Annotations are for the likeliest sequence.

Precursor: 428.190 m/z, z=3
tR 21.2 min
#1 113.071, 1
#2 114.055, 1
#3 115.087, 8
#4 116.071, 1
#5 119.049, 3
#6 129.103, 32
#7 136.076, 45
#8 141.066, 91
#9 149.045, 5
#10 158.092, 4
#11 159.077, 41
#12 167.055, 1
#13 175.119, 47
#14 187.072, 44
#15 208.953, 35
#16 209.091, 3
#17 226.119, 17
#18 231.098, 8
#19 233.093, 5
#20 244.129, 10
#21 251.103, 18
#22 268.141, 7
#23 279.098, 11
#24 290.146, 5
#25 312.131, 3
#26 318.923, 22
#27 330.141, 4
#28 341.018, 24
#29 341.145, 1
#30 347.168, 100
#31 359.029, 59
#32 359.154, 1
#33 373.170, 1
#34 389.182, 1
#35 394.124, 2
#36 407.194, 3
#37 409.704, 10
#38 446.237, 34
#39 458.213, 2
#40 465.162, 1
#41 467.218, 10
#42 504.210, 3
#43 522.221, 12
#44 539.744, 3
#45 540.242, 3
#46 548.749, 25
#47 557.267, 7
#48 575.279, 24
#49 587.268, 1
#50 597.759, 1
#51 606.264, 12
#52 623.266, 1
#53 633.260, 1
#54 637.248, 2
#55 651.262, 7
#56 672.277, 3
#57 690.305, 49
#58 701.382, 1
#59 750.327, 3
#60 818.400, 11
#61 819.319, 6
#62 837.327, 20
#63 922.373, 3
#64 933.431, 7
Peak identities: 175.119 -> y_1 +R | 290.146 -> y_2 +D | 347.168 -> y_3 +G | 446.237 -> y_4 +V | 575.279 -> y_5 +E | 690.305 -> y_6 +D | 818.400 -> y_7 +K | 409.704 -> y_7^2 | 933.431 -> y_8 +D | 467.218 -> y_8^2 | 548.749 -> y_9^2 +Y | 606.264 -> y_10^2 +D | 187.072 -> b_2 +AD | 465.162 -> b_4 +YD | 837.327 -> b_7 +KDE | 158.092 -> y_1-NH3 | 330.141 -> y_3-NH3 | 557.267 -> y_5-H2O | 458.213 -> y_8-H2O^2 | 539.744 -> y_9-H2O^2 | 819.319 -> b_7-H2O | 159.077 -> a_2 | 244.129 -> int. DK | 251.103 -> int. DY-CO | 279.098 -> int. DY | 359.154 -> int. DKD | 373.170 -> int. KDE | 394.124 -> int. DYD | 407.194 -> int. YDK | 522.221 -> int. DYDK | 136.076 -> immonium Y | 540.242 -> y_9-H2O^2 13C
Peptide call: ADYDKDEVGDR - 0.99
Elemental formula: C52H79N15O23
Monoisotopic mass: 1281.5473 Da
Intensity explained: 62%
Bond coverage: 10 of 10
Protein: Thrombospondin-2 (THBS2, P35442)
Protein positions: 765-775
Residues whose order the peaks leave open: none

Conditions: The sample originates from Homo sapiens. Precursors were fragmented using HCD.